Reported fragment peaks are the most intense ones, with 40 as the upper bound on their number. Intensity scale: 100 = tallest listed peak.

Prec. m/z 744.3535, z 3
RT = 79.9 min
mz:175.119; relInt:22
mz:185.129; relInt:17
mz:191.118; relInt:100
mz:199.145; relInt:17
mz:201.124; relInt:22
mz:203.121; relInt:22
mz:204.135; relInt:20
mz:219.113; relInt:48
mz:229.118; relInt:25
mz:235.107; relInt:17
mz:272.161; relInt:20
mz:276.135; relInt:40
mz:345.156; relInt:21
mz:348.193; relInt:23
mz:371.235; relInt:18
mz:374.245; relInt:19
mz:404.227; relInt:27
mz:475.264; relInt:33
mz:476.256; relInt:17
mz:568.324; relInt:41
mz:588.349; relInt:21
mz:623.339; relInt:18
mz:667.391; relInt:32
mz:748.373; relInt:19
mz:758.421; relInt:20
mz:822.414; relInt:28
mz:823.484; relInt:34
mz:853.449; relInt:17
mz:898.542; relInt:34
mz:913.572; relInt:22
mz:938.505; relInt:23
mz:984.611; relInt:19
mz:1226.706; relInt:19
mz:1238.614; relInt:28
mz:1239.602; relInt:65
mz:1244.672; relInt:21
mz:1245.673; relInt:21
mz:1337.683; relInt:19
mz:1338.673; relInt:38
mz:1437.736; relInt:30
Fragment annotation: 475.264 y5 | 822.414 y8 | 404.227 y4 | 203.121 a2 | 175.119 y1 | 588.349 y6 | 758.421 y8-CH4SO
Interpretation: MVDLNAFTVESAMSM(+15.99)IAGTAR [85%]
Elemental formula: C93H155N25O32S3
Calculated mass: 2230.0432 Da
Bonds covered: 5 of 20
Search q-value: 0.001
Measured neutral mass: 2230.039 Da
Order not shown by the fragments: M1-M13, S14-M15, G18-A20

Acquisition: Sample organism: Maribacter sp. MAR_2009_72. The study asks how particle-associated Maribacter strains degrade laminarin without a canonical polysaccharide utilization locus. Maribacter sp. MAR_2009_72 was grown on limiting casamino acids alone or with added laminarin, glucose or galactose, in triplicate cultures, and whole-cell proteomes were compared. Digestion was done with trypsin. Spectra from Q Exactive HF, fragmentation method HCD.